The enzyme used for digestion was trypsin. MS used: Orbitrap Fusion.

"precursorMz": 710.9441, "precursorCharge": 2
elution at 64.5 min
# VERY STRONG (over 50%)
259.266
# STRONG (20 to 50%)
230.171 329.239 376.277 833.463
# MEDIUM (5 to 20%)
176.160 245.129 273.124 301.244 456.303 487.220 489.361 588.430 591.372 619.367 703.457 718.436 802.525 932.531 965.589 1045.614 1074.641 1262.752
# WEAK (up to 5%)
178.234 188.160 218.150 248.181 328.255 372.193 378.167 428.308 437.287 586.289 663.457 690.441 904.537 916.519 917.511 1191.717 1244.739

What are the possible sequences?
[TMT6plex]-FIDLDVIK[TMT6plex] (prob. 90%)

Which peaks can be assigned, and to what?
230.171	tag ion
833.463	b5
376.277	y1
588.430	y3
932.531	b6
489.361	y2
703.457	y4
718.436	b4
1045.614	b7
690.441	a4
904.537	a6

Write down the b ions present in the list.
b4, b5, b6 and b7.

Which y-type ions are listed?
y1, y2, y3 and y4.